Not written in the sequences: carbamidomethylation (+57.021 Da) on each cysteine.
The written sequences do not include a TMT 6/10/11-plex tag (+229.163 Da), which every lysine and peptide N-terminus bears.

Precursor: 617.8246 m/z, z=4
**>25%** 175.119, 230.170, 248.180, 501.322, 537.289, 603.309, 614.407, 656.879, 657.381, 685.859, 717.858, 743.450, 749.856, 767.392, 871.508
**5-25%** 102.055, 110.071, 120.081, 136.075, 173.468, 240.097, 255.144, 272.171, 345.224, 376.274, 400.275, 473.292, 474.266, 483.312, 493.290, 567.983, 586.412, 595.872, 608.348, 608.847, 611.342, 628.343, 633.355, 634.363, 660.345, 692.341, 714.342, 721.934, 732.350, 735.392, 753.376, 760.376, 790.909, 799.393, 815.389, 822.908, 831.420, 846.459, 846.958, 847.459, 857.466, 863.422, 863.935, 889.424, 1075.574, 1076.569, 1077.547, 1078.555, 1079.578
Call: GLTLEQVDKM(ox)M(ox)EETTPR
Assignment confidence: confident
Mods: oxidation on M10 and oxidation on M11
Share of listed intensity explained: 60%
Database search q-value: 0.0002
Source protein: Putative transporter protein (CTHT_0019260, G0S312)
Species: Chaetomium thermophilum
Residues the ladder does not order: G1-L2
Assignments:
m/z 102.055: immonium E
m/z 175.119: y(1)
m/z 230.170: cleaved tag
m/z 255.144: y(2)-NH3
m/z 272.171: y(2)
m/z 400.275: b(2)
m/z 473.292: int(DK)
m/z 474.266: y(4)
m/z 483.312: b(3)-H2O
m/z 501.322: b(3)
m/z 586.412: a(4)
m/z 603.309: y(5)
m/z 614.407: b(4)
m/z 660.345: y(9)-CH4SO(2+)
m/z 692.341: y(9)(2+)
m/z 714.342: y(6)-H2O
m/z 717.858: y(10)-CH4SO(2+)
m/z 721.934: b(9)(2+)
m/z 732.350: y(6)
m/z 743.450: b(5)
m/z 749.856: y(10)(2+)
m/z 767.392: y(11)-CH4SO(2+)
m/z 799.393: y(11)(2+)
m/z 815.389: y(7)-CH4SO
m/z 831.420: y(12)-CH4SO(2+)
m/z 863.422: y(12)(2+)
m/z 871.508: b(6)

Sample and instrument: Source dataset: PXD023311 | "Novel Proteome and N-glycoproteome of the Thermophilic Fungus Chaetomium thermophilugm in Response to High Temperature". In terms of species, the sample is from Thermochaetoides thermophila. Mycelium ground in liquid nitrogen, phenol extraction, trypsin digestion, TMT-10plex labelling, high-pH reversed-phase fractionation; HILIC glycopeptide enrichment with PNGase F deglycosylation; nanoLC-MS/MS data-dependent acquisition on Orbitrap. The proteins had been digested by trypsin. Spectra were recorded on Q Exactive Plus using HCD fragmentation.